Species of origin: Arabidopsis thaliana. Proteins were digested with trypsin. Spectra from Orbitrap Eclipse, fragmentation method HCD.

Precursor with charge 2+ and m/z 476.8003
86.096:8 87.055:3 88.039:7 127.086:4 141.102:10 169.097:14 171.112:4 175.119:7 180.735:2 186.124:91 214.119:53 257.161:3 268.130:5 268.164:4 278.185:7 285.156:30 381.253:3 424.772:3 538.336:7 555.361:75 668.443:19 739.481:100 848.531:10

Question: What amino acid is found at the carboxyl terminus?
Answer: It is arginine (R).

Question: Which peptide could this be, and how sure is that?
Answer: NVALPGLIR
How sure: 99%
Alternative assignments: n/a

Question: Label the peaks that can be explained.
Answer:
* 739.481 = y7
* 186.124 = a2
* 555.361 = y5
* 214.119 = b2
* 285.156 = b3
* 668.443 = y6
* 86.096 = Imm-L/I
* 278.185 = y5++
* 538.336 = y5-NH3
* 175.119 = y1
* 268.130 = b3-NH3
* 268.164 = int LPG
* 171.112 = int VA
* 257.161 = a3
* 87.055 = a1

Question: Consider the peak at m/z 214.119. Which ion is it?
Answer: Assignment for m/z 214.119: b2, i.e. the first 2 residues (NV), charge 1+.

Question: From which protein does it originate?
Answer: Outer envelope pore protein 16-3, chloroplastic/mitochondrial (OEP163, O48528), residues 49 to 57.

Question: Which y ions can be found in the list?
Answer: y1, y5, y6 and y7.

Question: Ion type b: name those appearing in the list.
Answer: b2 and b3.